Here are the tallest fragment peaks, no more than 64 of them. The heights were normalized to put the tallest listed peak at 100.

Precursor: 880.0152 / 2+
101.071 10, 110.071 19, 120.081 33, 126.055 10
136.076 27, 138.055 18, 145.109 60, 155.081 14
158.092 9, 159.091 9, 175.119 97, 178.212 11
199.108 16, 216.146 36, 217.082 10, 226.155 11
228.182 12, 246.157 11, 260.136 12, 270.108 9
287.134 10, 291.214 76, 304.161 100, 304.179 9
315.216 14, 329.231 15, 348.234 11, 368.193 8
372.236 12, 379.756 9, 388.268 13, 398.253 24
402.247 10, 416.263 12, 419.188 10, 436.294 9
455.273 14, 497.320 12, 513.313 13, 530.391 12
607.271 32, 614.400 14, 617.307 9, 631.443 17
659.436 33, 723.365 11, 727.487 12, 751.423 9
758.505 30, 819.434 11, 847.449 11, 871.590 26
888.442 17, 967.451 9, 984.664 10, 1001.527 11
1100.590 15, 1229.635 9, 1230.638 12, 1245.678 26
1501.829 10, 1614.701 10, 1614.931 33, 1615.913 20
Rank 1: (itraq4)-LK(itraq4)EVLLQVEDER 99%
Mods: an iTRAQ 4-plex tag on the N-terminus and an iTRAQ 4-plex tag on K2; Molecular formula: C72[13C]6H135N19[15N]2O24; Calculated monoisotopic mass: 1758.0131 Da; Error: +1.6 ppm; Share of listed intensity explained: 43%; Bond coverage: 9 of 11; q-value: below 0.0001; Source protein: Myosin-11 (Myh11, O08638); Location: 1851-1862; Protein's organism: Mus musculus; Neutral mass: 1758.016 Da; Order taken from the database: Q7-E9
What each peak is: 101.071 [Imm-Q], 145.109 [cleaved tag], 158.092 [y1-17], 175.119 [y1], 287.134 [y2-17], 304.161 [y2], 419.188 [y3], 530.391 [b2], 614.400 [int(K(itraq4)EVL)], 631.443 [a3], 659.436 [b3], 751.423 [y11^2], 758.505 [b4], 871.590 [b5], 888.442 [y7], 984.664 [b6], 1001.527 [y8], 1100.590 [y9], 1229.635 [y10], 1230.638 [y10 13C], 1501.829 [y11]

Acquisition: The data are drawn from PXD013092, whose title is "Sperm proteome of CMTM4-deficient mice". The analysed material came from Mus musculus. Conditions of this sample: material: sperm; itraq mix: Cmtm4 knockout and wild type. Enzymatic digestion was performed using trypsin. Run on Q Exactive.